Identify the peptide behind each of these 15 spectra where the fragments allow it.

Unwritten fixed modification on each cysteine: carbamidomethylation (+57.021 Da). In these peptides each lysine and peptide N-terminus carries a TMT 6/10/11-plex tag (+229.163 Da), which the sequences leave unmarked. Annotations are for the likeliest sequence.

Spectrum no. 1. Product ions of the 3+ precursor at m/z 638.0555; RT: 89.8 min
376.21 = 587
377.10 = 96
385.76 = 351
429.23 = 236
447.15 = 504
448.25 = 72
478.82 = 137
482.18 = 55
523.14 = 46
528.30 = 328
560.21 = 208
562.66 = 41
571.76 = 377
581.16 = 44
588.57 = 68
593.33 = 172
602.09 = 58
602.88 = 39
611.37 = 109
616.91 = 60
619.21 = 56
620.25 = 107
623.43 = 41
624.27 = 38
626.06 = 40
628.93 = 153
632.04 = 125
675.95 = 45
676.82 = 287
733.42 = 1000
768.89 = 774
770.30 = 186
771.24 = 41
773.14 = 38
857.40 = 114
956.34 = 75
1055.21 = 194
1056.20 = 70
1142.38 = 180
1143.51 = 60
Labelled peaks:
376.21 → y1 +K
447.15 → y2 +A
560.21 → y3 +L
770.30 → y5 +PI
385.76 → y5^2
857.40 → y6 +S
429.23 → y6^2
593.33 → y9^2 +DIV
1055.21 → b7
528.30 → b7^2
1142.38 → b8 +S
571.76 → b8^2
620.25 → b9^2 +P
676.82 → b10^2 +I
733.42 → b11^2 +L
768.89 → b12^2 +A
581.16 → b3-18
562.66 → b8-18^2
611.37 → b9-18^2
478.82 → y7^2 or b6^2
632.04 → prec-18^3
377.10 → y1 13C
448.25 → y2 13C
771.24 → y5 13C
1056.20 → b7 13C
1143.51 → b8 13C
Sequence: QQLEDIVSPILAK (confidence 99%)
Bond coverage: 7 of 12; Protein match: Ankyrin repeat domain-containing protein 45 (Ankrd45, Q810N6); Taxon: Mus musculus

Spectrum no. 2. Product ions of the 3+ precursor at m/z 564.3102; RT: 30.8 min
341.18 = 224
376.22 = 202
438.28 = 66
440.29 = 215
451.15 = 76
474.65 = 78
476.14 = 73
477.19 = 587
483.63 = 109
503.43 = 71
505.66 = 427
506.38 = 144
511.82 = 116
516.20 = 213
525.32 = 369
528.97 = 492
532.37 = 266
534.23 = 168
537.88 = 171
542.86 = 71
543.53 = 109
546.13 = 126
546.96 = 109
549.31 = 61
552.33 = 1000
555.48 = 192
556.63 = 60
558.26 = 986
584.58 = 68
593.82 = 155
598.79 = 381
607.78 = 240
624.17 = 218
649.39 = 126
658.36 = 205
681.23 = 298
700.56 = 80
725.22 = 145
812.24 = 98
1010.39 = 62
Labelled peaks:
376.22 → y1 +K
477.19 → y2 +T
624.17 → y3 +F
725.22 → y4 +T
812.24 → y5 +S
1010.39 → y7 +PT
505.66 → y7^2
438.28 → b2 +AH
681.23 → b4 +QD
341.18 → b4^2
440.29 → b6^2 +PT
483.63 → b7^2 +S
534.23 → b8^2 +T
607.78 → b9^2 +F
658.36 → b10^2 +T
549.31 → b3-17
474.65 → b7-18^2
525.32 → b8-18^2
598.79 → b9-18^2
649.39 → b10-18^2
558.26 → prec-18^3
Sequence: AHQDPTSTFTK (confidence 99%)
Bond coverage: 7 of 10; Protein match: Kinase non-catalytic C-lobe domain-containing protein 1 (Kndc1, Q0KK55); Taxon: Mus musculus

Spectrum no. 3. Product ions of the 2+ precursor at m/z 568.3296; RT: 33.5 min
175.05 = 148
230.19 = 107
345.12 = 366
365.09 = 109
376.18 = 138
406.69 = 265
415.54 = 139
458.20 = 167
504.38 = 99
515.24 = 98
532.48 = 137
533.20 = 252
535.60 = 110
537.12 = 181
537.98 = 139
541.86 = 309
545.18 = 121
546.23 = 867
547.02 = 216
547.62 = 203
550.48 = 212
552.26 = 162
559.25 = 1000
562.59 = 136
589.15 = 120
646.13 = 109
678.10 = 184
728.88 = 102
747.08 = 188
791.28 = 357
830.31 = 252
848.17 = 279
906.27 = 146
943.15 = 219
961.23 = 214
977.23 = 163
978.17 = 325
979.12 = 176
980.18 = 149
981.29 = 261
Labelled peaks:
175.05 → y1 +R
678.10 → y6
791.28 → y7 +I
345.12 → b1 +D
458.20 → b2 +I
545.18 → b3 +S
646.13 → b4 +T
747.08 → b5 +T
848.17 → b6 +T
961.23 → b7 +I
830.31 → b6-18
559.25 → prec-18^2
Sequence: DISTTTIR (confidence 99%)
Bond coverage: 7 of 7

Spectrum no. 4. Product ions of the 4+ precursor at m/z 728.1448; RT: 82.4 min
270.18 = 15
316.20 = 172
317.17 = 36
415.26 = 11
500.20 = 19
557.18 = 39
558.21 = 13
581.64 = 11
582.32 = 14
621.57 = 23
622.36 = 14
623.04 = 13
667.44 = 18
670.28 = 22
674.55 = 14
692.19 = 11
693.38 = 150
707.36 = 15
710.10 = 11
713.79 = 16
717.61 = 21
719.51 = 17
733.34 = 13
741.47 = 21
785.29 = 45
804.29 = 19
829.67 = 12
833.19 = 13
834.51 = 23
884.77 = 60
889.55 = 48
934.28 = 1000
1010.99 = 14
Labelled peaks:
557.18 → y5
670.28 → y6 +I
834.51 → y16^2
558.21 → y5 13C
Sequence: TLSSEAAPQQPGLAPQAYSLIGPEVR (confidence 60%); else none of these (confidence 40%)

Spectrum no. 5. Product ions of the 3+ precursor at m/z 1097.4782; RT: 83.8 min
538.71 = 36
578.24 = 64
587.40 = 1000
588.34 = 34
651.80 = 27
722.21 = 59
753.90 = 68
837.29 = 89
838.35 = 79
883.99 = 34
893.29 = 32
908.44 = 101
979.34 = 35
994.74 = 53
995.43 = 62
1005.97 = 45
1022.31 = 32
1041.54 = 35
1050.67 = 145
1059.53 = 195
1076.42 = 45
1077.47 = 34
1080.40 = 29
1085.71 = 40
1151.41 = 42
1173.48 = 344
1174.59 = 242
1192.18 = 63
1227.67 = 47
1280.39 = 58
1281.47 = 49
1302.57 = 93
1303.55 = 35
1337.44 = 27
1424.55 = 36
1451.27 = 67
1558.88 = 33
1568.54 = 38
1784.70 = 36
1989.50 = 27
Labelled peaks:
722.21 → y7
837.29 → y8 +D
908.44 → y9 +A
979.34 → y10 +A
1076.42 → y11 +P
538.71 → y11^2
1173.48 → y12 +P
587.40 → y12^2
1302.57 → y13 +E
651.80 → y13^2
753.90 → y15^2 +GF
1005.97 → y21^2
578.24 → b3 +NYA
893.29 → b6 +GEE
1022.31 → b7 +E
1151.41 → b8 +E
1280.39 → b9 +E
1337.44 → b10 +G
1424.55 → b11 +S
1568.54 → b13 +GS
1784.70 → b15 +SE
994.74 → b17^2 +GF
1059.53 → b18^2 +E
1192.18 → b21^2 +PPA
1227.67 → b22^2 +A
1451.27 → b26^2
883.99 → b15-18^2
1050.67 → b18-18^2
1077.47 → y11 13C
1174.59 → y12 13C
1281.47 → b9 13C
1303.55 → y13 13C
Sequence: NYAGEEEEEGSGSSEGFEPPAADGQFSGAR (confidence 99%)
Bond coverage: 17 of 29; Protein match: Y-box-binding protein 3 (Ybx3, Q9JKB3); Taxon: Mus musculus

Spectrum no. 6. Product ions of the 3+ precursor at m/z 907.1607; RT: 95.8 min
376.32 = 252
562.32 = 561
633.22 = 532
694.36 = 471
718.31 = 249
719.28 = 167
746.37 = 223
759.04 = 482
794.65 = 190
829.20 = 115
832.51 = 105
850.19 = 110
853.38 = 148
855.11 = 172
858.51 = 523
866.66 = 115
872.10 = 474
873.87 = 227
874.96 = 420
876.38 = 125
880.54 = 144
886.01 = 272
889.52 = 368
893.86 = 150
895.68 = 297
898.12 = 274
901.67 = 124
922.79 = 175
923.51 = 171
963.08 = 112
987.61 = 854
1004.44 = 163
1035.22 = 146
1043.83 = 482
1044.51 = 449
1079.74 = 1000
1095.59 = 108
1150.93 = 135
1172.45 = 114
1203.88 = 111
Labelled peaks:
376.32 → y1 +K
562.32 → y2 +W
633.22 → y3 +A
746.37 → y4 +L
1004.44 → y6 +EE
694.36 → b8^2
759.04 → b9^2 +E
794.65 → b10^2 +A
858.51 → b11^2 +Q
922.79 → b12^2 +E
987.61 → b13^2 +E
1043.83 → b14^2 +L
1079.74 → b15^2 +A
1172.45 → b16^2 +W
1035.22 → b14-18^2
Sequence: KWVQGNTDEAQEELAWK (confidence 99%)
Bond coverage: 9 of 16; Protein match: A-kinase anchor protein 10, mitochondrial (Akap10, O88845); Taxon: Mus musculus

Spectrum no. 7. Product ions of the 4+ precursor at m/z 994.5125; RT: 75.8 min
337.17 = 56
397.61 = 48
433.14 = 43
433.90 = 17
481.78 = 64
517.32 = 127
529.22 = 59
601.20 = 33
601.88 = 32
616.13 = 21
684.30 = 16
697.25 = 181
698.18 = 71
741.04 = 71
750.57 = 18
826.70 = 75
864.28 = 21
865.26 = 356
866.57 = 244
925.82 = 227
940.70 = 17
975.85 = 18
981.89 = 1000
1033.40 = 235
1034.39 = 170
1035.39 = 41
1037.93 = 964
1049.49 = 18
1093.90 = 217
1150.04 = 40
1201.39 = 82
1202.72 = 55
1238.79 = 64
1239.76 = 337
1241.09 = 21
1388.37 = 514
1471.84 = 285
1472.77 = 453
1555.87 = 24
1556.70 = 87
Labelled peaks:
1238.79 → y21^2
864.28 → y22^3 +L
925.82 → y24^3 +PS
1471.84 → y26^2 +PA
981.89 → y26^3
1555.87 → y28^2 +PA
1037.93 → y28^3
1093.90 → y30^3 +PA
529.22 → b3 +DLA
697.25 → b5 +PA
397.61 → b6^2 +P
865.26 → b7 +A
433.14 → b7^2
481.78 → b8^2 +P
1033.40 → b9 +A
517.32 → b9^2
1201.39 → b11 +PA
601.20 → b11^2
1556.70 → b29^2
698.18 → b5 13C
1034.39 → b9 13C
Sequence: DLAPAPAPAPAPSLPGNLGDGTLSCRPECSGELTK (confidence 90%)
Bond coverage: 10 of 34; Protein match: Microtubule-associated protein 1A (Map1a, Q9QYR6); Taxon: Mus musculus

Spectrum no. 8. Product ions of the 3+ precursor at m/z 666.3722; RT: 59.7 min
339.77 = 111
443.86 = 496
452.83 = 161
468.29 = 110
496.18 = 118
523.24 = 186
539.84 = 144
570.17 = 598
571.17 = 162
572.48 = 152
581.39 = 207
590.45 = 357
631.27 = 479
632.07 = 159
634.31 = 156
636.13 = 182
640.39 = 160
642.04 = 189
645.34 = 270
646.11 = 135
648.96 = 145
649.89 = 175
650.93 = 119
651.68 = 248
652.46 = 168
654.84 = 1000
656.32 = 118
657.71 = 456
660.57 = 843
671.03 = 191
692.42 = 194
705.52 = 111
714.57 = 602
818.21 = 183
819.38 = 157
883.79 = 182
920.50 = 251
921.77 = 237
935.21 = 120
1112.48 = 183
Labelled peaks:
570.17 → y5
671.03 → y6 +T
818.21 → y7 +F
339.77 → b3^2 +RYE
452.83 → b5^2 +IL
496.18 → b6^2 +S
539.84 → b7^2 +S
590.45 → b8^2 +T
714.57 → b10^2 +FT
883.79 → b13^2 +PIQ
654.84 → b9-18^2
571.17 → y5 13C
Sequence: RYEILSSTFTPIQGR (confidence 99%)
Bond coverage: 8 of 14; Protein match: DNA ligase 4 (Lig4, Q8BTF7); Taxon: Mus musculus

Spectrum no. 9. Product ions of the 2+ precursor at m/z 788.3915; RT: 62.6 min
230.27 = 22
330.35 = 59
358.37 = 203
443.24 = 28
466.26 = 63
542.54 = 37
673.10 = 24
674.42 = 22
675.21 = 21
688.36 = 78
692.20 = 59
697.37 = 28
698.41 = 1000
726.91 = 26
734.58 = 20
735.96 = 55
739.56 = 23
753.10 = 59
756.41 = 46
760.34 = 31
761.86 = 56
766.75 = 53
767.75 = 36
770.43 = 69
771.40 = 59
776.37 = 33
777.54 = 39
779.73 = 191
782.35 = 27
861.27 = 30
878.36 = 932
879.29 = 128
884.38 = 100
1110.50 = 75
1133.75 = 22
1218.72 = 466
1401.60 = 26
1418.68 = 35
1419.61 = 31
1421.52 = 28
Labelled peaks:
466.26 → y3 +QYR
692.20 → y5 +PE
878.36 → y6 +W
1218.72 → y9 +PQD
358.37 → b1 +Q
698.41 → b4 +PQD
884.38 → b5 +W
1110.50 → b7 +PE
1401.60 → b9 +QY
674.42 → y5-18
861.27 → y6-17
330.35 → a1
879.29 → y6 13C
Sequence: QPQDWPEQYR (confidence 99%)
Bond coverage: 5 of 9

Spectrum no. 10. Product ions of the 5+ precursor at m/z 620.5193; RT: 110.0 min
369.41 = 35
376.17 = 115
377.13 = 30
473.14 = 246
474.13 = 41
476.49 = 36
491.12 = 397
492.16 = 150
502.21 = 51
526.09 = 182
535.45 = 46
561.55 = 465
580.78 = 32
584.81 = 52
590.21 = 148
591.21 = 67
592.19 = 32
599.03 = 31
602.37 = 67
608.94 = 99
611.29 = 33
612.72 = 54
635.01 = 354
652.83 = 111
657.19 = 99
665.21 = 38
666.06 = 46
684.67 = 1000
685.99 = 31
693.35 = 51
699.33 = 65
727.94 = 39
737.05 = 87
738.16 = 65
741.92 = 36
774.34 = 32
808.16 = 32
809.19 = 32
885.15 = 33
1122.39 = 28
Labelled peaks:
376.17 → y1 +K
473.14 → y2 +P
502.21 → y6^2
608.94 → y8^2 +NV
665.21 → y9^2 +L
774.34 → y11^2 +AF
657.19 → b4
526.09 → b3-18
377.13 → y1 13C
474.13 → y2 13C
Sequence: QEGIATSDNFMQAFLNVLEQCPK (confidence 90%)
Bond coverage: 7 of 22; Protein match: Eukaryotic translation initiation factor 4 gamma 2 (Eif4g2, Q62448); Taxon: Mus musculus

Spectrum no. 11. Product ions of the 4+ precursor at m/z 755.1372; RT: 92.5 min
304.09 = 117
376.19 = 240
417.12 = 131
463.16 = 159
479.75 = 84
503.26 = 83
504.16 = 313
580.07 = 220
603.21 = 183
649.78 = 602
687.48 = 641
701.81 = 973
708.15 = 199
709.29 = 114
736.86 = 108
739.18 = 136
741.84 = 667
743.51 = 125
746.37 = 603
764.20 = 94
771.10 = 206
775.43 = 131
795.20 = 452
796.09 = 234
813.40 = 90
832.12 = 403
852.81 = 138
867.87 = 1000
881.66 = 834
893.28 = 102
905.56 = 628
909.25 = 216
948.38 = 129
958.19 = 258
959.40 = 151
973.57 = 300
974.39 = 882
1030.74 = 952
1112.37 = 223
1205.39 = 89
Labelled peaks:
304.09 → y2 +ER
417.12 → y3 +L
580.07 → y4 +Y
708.15 → y5 +Q
795.20 → y6 +S
958.19 → y7 +Y
479.75 → y7^2
603.21 → y15^3
739.18 → b5
463.16 → b6^2 +W
852.81 → b14^2
909.25 → b15^2 +I
974.39 → b16^2 +E
1030.74 → b17^2 +L
1112.37 → b18^2 +Y
709.29 → y5 13C
796.09 → y6 13C
Sequence: AVEPLWVEGAGHNDIELYSQYLER (confidence 90%)
Bond coverage: 12 of 23; Protein match: Alpha/beta hydrolase domain-containing protein 17A (Abhd17a, Q99JW1); Taxon: Mus musculus

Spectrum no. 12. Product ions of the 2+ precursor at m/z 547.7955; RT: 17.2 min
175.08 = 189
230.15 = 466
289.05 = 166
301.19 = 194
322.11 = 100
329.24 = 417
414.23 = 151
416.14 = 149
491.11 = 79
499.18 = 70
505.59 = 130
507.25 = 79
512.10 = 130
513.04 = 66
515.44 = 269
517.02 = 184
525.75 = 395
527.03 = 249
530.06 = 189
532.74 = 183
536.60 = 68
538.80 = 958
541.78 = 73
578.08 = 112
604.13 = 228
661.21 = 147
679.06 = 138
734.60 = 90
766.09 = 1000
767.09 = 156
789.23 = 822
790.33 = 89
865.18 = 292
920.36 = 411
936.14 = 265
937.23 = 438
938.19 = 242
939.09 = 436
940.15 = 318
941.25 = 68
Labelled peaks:
175.08 → y1 +R
491.11 → y4 +GQM
578.08 → y5 +S
679.06 → y6 +T
766.09 → y7 +S
329.24 → b1 +V
416.14 → b2 +S
517.02 → b3 +T
604.13 → b4 +S
661.21 → b5 +G
789.23 → b6 +Q
920.36 → b7 +M
289.05 → y2-17
499.18 → b3-18
301.19 → a1
538.80 → prec-18^2
767.09 → y7 13C
790.33 → b6 13C
Sequence: VSTSGQMR (confidence 99%)
Bond coverage: 7 of 7; Protein match: Diacylglycerol kinase eta (Dgkh, D3YXJ0); Taxon: Mus musculus

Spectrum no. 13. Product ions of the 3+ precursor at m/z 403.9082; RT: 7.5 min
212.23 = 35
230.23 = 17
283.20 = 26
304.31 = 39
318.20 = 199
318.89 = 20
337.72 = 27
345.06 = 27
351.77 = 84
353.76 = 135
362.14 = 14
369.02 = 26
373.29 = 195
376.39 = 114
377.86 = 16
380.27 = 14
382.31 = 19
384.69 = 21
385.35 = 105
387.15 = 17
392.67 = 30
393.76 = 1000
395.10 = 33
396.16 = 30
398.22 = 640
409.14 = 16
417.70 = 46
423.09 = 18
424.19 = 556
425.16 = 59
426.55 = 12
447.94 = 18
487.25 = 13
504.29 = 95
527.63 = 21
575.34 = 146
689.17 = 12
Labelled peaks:
376.39 → y1 +K
504.29 → y2 +Q
575.34 → y3 +A
393.76 → y5^2 +PN
424.19 → b2 +GH
318.20 → b4^2 +PN
353.76 → b5^2 +A
417.70 → b6^2 +Q
398.22 → prec-18^3
425.16 → b2 13C
Sequence: GHPNAQK (confidence 99%)
Bond coverage: 4 of 6

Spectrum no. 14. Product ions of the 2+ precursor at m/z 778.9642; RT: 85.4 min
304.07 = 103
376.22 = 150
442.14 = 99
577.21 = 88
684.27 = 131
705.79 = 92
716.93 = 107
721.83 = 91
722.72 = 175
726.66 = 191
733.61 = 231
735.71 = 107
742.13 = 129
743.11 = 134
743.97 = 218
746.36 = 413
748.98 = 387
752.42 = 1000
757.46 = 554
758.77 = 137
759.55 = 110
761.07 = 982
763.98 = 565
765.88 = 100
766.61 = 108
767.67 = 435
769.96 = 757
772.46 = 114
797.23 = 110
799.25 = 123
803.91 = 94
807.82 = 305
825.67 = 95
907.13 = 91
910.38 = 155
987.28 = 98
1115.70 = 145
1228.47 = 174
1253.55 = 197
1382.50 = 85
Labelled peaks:
304.07 → y2 +ER
987.28 → y8
1228.47 → y10 +LQ
442.14 → b2 +VL
684.27 → b4 +QN
797.23 → b5 +L
910.38 → b6 +L
1253.55 → b9 +TIE
1382.50 → b10 +E
742.13 → y6-18
743.11 → y6-17
769.96 → prec-18^2
Sequence: VLQNLLTIEER (confidence 99%)
Bond coverage: 8 of 10; Protein match: G1/S-specific cyclin-D2 (Ccnd2, P30280); Taxon: Mus musculus

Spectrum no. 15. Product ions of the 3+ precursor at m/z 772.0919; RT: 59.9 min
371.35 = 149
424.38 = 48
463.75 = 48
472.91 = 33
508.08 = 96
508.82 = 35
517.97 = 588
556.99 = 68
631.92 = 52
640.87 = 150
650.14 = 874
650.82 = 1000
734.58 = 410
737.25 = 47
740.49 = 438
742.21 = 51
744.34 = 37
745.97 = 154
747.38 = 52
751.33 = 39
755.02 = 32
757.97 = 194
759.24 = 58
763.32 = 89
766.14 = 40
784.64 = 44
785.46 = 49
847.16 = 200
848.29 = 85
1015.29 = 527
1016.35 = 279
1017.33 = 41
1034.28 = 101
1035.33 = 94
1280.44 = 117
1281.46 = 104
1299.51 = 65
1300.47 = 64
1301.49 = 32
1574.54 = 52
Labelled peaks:
371.35 → y7^2
1034.28 → y10 +PPV
517.97 → y10^2
1299.51 → y13 +PPA
650.82 → y13^2
734.58 → y15^2 +PA
784.64 → y16^2 +T
745.97 → b6
847.16 → b7 +T
1015.29 → b9 +PA
508.08 → b9^2
1280.44 → b12 +PPA
640.87 → b12^2
766.14 → prec-18^3
848.29 → b7 13C
1281.46 → b12 13C
1300.47 → y13 13C
Sequence: DATASATPAPPAPPVPPVSSVR (confidence 60%); else none of these (confidence 40%)

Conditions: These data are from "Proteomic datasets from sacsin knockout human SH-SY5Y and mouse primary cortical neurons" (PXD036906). The biological material was derived from Mus musculus. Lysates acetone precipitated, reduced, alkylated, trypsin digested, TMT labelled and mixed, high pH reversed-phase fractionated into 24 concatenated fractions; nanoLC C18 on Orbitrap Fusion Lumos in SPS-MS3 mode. Cleaved with trypsin. Fragmented by CID. Expect fragment mass errors of up to 0.5 m/z.